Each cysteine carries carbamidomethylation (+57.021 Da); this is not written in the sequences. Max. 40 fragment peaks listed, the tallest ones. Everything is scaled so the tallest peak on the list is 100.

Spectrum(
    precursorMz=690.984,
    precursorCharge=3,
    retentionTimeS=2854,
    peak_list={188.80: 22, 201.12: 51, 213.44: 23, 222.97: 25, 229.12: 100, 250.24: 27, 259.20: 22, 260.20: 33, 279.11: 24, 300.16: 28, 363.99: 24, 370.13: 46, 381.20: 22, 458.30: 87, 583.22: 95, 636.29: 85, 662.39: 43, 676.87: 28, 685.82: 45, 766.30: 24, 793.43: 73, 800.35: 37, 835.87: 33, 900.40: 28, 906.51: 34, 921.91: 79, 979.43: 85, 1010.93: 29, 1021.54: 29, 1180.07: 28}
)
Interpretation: IDATANDVPDDIMGFPTIK plus a calcium ion in place of two protons (+37.947 Da), site not determined (confidence 0.90)
Protein match: Protein disulfide-isomerase (CTHT_0067360, G0SGS2) | Residues: 416-434 | Taxon: Chaetomium thermophilum
Peak identities:
229.12 → b2
458.30 → y4
979.43 → y18(2+)
636.29 → y11(2+)
921.91 → y17(2+)
793.43 → y7
201.12 → a2
685.82 → y12(2+)
662.39 → y6
800.35 → y14(2+)
906.51 → y8
835.87 → y15(2+)
260.20 → y2
1021.54 → y9
300.16 → b3

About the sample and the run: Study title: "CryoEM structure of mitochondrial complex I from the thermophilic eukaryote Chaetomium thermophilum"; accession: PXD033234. The sample material stems from Thermochaetoides thermophila. Conditions of this sample: material: purified mitochondrial complex I. Proteins were cut into peptides with trypsin. Run on Orbitrap Fusion Lumos, fragmented with HCD.